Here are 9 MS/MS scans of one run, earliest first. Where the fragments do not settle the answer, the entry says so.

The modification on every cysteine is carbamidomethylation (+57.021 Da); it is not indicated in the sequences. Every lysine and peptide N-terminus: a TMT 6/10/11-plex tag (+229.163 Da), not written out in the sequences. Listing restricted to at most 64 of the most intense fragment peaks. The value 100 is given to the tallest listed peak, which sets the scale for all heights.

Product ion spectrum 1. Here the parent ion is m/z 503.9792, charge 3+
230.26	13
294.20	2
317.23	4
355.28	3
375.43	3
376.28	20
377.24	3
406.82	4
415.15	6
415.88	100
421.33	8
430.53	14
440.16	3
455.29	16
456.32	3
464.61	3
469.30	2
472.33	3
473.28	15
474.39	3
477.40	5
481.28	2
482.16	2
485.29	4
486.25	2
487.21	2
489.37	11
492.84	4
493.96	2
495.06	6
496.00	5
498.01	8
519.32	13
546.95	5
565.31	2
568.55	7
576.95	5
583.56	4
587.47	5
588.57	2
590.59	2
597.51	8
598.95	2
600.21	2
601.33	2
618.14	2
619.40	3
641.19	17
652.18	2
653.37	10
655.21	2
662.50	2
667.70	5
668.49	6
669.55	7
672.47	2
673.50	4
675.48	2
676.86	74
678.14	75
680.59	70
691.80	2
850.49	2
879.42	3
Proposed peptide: STFDKPK
Est. probability: 0.99
Calculated monoisotopic mass: 1508.9171 Da; Observed mass: 1508.916 Da; Order not fixed by the main ion series: F3-D4
Matched peaks: 376.28 = y1, 473.28 = y2, 415.88 = y3²⁺, 546.95 = y5²⁺, 597.51 = y6²⁺, 317.23 = b1, 680.59 = b4, 519.32 = b5²⁺, 455.29 = y2-H2O, 377.24 = y1+i, 474.39 = y2+i

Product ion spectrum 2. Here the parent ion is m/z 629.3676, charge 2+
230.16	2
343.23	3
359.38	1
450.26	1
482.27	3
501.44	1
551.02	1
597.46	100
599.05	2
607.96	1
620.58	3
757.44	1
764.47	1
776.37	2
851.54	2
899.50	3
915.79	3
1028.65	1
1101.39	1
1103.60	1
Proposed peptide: ISAAM(+15.99)YK
Est. probability: 0.65
Observed mass: 1256.721 Da
Matched peaks: 915.79 = y6, 343.23 = b1, 620.58 = precursor-H2O²⁺

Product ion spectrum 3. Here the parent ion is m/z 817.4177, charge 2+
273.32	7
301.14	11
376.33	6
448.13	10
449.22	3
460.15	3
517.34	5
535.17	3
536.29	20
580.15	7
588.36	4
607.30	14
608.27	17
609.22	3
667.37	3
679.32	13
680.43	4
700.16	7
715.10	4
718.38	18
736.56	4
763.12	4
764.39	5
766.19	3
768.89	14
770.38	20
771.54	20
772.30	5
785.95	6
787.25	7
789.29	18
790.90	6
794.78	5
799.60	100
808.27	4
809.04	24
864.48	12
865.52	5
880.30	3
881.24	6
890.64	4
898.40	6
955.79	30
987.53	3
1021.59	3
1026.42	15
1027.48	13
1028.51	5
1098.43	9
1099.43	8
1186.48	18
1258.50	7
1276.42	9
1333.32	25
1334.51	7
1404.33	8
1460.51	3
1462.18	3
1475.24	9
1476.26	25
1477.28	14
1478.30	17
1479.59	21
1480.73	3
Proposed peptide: AFCAGQYACK
Est. probability: 0.99
Calculated monoisotopic mass: 1632.8158 Da; Observed mass: 1632.821 Da; Order not fixed by the main ion series: none
Matched peaks: 376.33 = y1, 536.29 = y2, 607.30 = y3, 770.38 = y4, 898.40 = y5, 1026.42 = y7, 1186.48 = y8, 667.37 = y9²⁺, 301.14 = b1, 448.13 = b2, 608.27 = b3, 679.32 = b4, 864.48 = b6, 1027.48 = b7, 1098.43 = b8, 1258.50 = b9, 718.38 = b5-H2O, 273.32 = a1, 449.22 = b2+i, 609.22 = b3+i, 680.43 = b4+i, 865.52 = b6+i, 1028.51 = b7+i

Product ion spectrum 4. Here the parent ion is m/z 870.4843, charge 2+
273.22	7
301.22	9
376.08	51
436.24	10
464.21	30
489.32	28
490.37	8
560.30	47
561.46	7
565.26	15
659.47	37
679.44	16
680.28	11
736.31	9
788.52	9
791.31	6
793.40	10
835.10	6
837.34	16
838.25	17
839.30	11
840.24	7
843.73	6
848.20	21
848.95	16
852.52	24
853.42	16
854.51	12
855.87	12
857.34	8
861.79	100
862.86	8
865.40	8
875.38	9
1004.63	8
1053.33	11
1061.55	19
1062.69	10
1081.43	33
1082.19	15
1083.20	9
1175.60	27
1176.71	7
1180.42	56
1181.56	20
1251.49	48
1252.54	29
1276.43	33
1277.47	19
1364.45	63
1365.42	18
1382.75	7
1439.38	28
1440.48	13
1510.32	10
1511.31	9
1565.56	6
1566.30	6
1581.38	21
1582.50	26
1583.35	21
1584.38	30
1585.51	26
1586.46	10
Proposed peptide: AYTNGESEVAIK
Est. probability: 0.99
Calculated monoisotopic mass: 1738.9507 Da; Observed mass: 1738.954 Da; Order not fixed by the main ion series: none
Matched peaks: 376.08 = y1, 489.32 = y2, 560.30 = y3, 659.47 = y4, 788.52 = y5, 875.38 = y6, 1004.63 = y7, 1061.55 = y8, 1175.60 = y9, 1276.43 = y10, 301.22 = b1, 464.21 = b2, 565.26 = b3, 736.31 = b5, 865.40 = b6, 1081.43 = b8, 1180.42 = b9, 1251.49 = b10, 1364.45 = b11, 857.34 = y6-H2O, 273.22 = a1, 436.24 = a2, 837.34 = a6, 861.79 = precursor-H2O²⁺, 490.37 = y2+i, 561.46 = y3+i, 1062.69 = y8+i, 1176.71 = y9+i, 1181.56 = b9+i, 1252.54 = b10+i, 1277.47 = y10+i, 1365.42 = b11+i

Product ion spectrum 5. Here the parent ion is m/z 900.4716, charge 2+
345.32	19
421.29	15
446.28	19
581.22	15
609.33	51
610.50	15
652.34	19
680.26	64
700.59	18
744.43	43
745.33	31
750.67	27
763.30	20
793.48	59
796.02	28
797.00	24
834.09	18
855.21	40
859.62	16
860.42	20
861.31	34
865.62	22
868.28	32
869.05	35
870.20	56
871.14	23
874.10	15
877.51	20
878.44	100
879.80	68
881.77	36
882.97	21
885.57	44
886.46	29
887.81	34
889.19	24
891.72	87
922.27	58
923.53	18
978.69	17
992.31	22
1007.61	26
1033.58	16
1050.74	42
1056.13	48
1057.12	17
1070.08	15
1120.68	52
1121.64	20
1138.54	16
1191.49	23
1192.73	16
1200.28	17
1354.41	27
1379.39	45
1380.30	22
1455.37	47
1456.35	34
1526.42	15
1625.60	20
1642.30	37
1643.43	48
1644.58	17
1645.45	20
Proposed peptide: DTYALEQSLEFVR
Est. probability: 0.99
Calculated monoisotopic mass: 1798.9304 Da; Observed mass: 1798.929 Da; Order not fixed by the main ion series: S8-E10, F11-V12
Matched peaks: 421.29 = y3, 878.44 = y7, 1007.61 = y8, 1120.68 = y9, 1191.49 = y10, 1455.37 = y12, 345.32 = b1, 446.28 = b2, 609.33 = b3, 680.26 = b4, 793.48 = b5, 922.27 = b6, 1050.74 = b7, 1625.60 = b12, 860.42 = y7-H2O, 1033.58 = b7-NH3, 581.22 = a3, 652.34 = a4, 891.72 = precursor-H2O²⁺, 610.50 = b3+i, 1121.64 = y9+i, 1456.35 = y12+i

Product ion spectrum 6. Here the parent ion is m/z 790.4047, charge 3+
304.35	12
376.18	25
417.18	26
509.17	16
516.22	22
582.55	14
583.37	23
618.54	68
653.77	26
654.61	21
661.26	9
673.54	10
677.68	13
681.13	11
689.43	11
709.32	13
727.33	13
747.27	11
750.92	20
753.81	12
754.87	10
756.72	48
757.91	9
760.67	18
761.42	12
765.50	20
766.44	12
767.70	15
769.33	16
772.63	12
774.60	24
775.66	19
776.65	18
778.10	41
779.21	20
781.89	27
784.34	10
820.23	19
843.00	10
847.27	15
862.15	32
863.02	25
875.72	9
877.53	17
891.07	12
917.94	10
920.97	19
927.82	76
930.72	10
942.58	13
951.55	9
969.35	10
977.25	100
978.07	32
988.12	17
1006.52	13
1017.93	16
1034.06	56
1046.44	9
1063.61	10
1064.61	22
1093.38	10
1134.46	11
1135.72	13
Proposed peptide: SAEPNAM(+15.99)AFAAGETFLVLER
Est. probability: 0.90
Calculated monoisotopic mass: 2368.1936 Da; Observed mass: 2368.192 Da; Order not fixed by the main ion series: S1-A10, T14-L16, L18-R20
Matched peaks: 417.18 = y3, 516.22 = y4, 877.53 = y7, 1006.52 = y8, 1063.61 = y9, 1134.46 = y10, 618.54 = b10²⁺, 653.77 = b11²⁺, 927.82 = b16²⁺, 977.25 = b17²⁺, 862.15 = b15-H2O²⁺

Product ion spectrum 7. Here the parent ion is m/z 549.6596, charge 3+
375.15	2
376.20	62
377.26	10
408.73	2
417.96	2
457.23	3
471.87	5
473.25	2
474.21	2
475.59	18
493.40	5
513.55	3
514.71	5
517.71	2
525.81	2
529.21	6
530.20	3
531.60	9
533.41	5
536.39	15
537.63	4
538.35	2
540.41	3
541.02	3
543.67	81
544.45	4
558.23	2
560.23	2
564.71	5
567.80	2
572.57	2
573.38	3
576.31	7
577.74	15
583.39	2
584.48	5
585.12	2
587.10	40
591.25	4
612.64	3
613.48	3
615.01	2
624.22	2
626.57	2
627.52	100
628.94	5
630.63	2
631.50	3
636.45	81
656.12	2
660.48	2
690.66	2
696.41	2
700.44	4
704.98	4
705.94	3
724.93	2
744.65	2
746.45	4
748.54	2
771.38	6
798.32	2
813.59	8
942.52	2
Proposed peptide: IDELIEETVK
Est. probability: 0.99
Calculated monoisotopic mass: 1645.9544 Da; Observed mass: 1645.957 Da; Order not fixed by the main ion series: I1-L4, I5-E6
Matched peaks: 376.20 = y1, 475.59 = y2, 576.31 = y3, 700.44 = b4, 942.52 = b6, 536.39 = b7²⁺, 636.45 = b9²⁺, 577.74 = b8-H2O²⁺, 627.52 = b9-H2O²⁺, 587.10 = b3 or b8²⁺, 543.67 = precursor-H2O³⁺, 377.26 = y1+i

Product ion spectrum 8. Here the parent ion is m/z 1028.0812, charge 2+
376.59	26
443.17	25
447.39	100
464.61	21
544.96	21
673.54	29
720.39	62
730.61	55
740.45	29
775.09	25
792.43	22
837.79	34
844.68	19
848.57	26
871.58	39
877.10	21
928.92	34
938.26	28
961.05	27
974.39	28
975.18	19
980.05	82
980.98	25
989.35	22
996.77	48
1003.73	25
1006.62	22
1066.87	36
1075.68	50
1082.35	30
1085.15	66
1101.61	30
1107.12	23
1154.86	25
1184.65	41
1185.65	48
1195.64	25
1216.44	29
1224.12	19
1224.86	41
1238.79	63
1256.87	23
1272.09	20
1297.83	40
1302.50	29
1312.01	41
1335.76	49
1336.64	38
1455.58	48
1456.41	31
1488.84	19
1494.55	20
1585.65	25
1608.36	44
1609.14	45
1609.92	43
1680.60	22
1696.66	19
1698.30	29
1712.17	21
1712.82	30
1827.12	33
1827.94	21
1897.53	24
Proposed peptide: IQEGTLGFFIASDAK
Est. probability: 0.99
Calculated monoisotopic mass: 2054.1454 Da; Observed mass: 2054.148 Da; Order not fixed by the main ion series: Q2-E3, G4-T5, G7-F8, F9-I10, A11-D13, A14-K15
Matched peaks: 447.39 = y2, 720.39 = y5, 1184.65 = y9, 1297.83 = y10, 1455.58 = y12, 1712.82 = y14, 871.58 = b6, 1075.68 = b8, 1335.76 = b10, 740.45 = b5-H2O, 1336.64 = b10+i, 1456.41 = y12+i

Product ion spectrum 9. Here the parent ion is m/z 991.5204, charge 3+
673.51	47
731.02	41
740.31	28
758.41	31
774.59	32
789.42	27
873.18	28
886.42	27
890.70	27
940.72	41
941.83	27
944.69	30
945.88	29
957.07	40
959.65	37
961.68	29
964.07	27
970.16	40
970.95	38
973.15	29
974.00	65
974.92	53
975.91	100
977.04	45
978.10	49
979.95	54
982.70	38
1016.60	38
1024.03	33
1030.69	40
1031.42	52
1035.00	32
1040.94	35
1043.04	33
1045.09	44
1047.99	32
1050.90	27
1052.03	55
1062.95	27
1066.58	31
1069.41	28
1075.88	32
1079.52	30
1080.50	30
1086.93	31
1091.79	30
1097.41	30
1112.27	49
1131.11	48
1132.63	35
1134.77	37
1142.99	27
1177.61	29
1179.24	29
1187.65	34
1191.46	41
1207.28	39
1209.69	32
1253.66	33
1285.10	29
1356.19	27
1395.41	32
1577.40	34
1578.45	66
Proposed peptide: SIELDGTFVGTEVPGELGALGTGPAEAR
Est. probability: 0.90
Calculated monoisotopic mass: 2971.5341 Da; Observed mass: 2971.539 Da; Order not fixed by the main ion series: S1-V9, G10-V13, P14-A19, G21-R28
Matched peaks: 758.41 = y8, 1191.46 = b9, 789.42 = b13²⁺, 1052.03 = b19²⁺

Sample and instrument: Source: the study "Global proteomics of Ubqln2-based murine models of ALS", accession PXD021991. The study covers Homo sapiens and Mus musculus. Proteolysis was carried out with trypsin. Fragmentation used: CID. Expect fragment mass errors of up to 0.5 m/z.